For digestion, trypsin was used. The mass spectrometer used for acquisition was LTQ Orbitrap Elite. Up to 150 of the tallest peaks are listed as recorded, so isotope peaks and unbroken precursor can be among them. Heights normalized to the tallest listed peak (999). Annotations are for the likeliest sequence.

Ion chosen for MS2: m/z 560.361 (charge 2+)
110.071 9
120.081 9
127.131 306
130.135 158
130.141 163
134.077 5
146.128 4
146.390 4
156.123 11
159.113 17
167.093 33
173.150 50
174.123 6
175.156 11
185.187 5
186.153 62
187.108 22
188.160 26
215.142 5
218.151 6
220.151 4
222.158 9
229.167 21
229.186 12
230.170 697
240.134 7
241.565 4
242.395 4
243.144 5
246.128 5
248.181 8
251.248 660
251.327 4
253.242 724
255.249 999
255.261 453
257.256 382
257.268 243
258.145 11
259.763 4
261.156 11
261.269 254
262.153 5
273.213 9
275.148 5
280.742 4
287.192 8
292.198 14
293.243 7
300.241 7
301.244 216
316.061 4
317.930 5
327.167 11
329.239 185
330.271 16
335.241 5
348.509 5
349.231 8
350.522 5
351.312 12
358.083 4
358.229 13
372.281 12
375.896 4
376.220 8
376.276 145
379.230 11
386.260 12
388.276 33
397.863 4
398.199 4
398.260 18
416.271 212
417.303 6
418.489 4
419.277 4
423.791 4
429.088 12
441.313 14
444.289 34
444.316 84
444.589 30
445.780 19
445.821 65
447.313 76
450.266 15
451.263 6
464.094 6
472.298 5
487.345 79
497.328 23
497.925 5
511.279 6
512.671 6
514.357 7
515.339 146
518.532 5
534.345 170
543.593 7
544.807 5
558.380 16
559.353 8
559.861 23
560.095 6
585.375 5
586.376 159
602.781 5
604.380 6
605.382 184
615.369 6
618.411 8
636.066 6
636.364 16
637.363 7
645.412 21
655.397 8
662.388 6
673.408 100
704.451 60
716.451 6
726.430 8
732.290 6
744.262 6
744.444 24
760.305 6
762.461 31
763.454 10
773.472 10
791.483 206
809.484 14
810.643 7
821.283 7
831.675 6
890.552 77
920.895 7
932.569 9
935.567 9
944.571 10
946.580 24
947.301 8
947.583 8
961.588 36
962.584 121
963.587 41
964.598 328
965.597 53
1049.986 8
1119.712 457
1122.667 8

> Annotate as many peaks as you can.
* 376.28 = y1 +K[+229.1629]
* 447.31 = y2 +A
* 534.35 = y3 +S
* 605.38 = y4 +A
* 704.45 = y5 +V
* 791.48 = y6 +S
* 329.24 = b1 +[+229.1629]-V
* 416.27 = b2 +S
* 515.34 = b3 +V
* 586.38 = b4 +A
* 673.41 = b5 +S
* 744.44 = b6 +A
* 773.47 = y6-H2O
* 398.26 = b2-H2O
* 497.33 = b3-H2O
* 655.40 = b5-H2O
* 726.43 = b6-H2O
* 301.24 = a1
* 388.28 = a2
* 487.35 = a3
* 558.38 = a4
* 645.41 = a5
* 716.45 = a6
* 1119.71 = p
* 240.13 = int. SVA-H2O
* 258.15 = int. SVA
* 230.17 = intact tag
* 127.13 = reporter
* 130.14 = reporter
* 130.14 = reporter

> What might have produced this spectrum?
[+229.1629]-VSVASAK[+229.1629]
Certainty: 0.99